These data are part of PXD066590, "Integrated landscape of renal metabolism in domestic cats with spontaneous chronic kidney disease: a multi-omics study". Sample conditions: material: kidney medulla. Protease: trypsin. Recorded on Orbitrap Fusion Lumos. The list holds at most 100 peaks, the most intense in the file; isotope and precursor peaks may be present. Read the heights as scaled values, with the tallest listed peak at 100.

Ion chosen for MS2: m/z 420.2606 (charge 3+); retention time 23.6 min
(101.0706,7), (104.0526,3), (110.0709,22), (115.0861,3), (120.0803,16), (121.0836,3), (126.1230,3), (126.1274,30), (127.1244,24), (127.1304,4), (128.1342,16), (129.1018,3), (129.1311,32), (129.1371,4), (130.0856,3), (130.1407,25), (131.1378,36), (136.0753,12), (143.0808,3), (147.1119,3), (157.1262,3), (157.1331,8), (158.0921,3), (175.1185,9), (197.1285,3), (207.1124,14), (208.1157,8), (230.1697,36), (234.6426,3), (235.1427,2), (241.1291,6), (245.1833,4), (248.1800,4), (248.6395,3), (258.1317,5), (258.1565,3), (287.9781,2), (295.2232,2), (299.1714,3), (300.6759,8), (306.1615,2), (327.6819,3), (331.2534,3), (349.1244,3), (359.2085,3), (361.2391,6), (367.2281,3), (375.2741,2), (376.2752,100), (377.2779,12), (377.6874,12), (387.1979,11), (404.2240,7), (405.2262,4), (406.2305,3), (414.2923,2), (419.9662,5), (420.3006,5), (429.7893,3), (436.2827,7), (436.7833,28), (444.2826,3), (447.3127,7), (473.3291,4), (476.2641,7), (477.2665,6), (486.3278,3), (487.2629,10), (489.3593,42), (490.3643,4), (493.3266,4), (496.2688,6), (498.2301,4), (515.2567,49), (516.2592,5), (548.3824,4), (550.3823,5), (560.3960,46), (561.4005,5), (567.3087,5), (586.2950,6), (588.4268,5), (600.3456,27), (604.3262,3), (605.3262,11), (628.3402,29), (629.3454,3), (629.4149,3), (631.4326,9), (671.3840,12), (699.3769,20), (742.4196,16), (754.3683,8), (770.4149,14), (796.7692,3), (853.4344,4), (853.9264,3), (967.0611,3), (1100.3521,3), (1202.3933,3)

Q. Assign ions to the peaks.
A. 101.0706 imm. Q; 115.0861 internal AA-CO; 126.1230 tag reporter; 126.1274 tag reporter; 127.1244 tag reporter; 127.1304 tag reporter; 128.1342 tag reporter; 129.1311 tag reporter; 129.1371 tag reporter; 130.1407 tag reporter; 131.1378 tag reporter; 143.0808 internal AA; 230.1697 tag ion; 241.1291 b2-NH3; 245.1833 y2 2+; 258.1317 b4 2+; 258.1565 b2; 306.1615 b5-NH3 2+; 376.2752 y1; 377.2779 y1 isotope; 387.1979 b3; 487.2629 a4; 489.3593 y2; 490.3643 y2 isotope; 498.2301 b4-NH3; 515.2567 b4; 516.2592 b4 isotope; 560.3960 y3; 561.4005 y3 isotope; 600.3456 a5; 628.3402 b5; 629.3454 b5 isotope; 631.4326 y4; 671.3840 a6; 699.3769 b6; 742.4196 a7; 770.4149 b7

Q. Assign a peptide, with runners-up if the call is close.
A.
1. TREQLAALK(tmt): 0.99

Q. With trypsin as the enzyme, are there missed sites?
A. The count is 1, after R2.

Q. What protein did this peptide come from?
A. ATPase inhibitor, mitochondrial (A0ABI7ZT71), residues 92 to 100 (not unique: other genes encoding it, 1).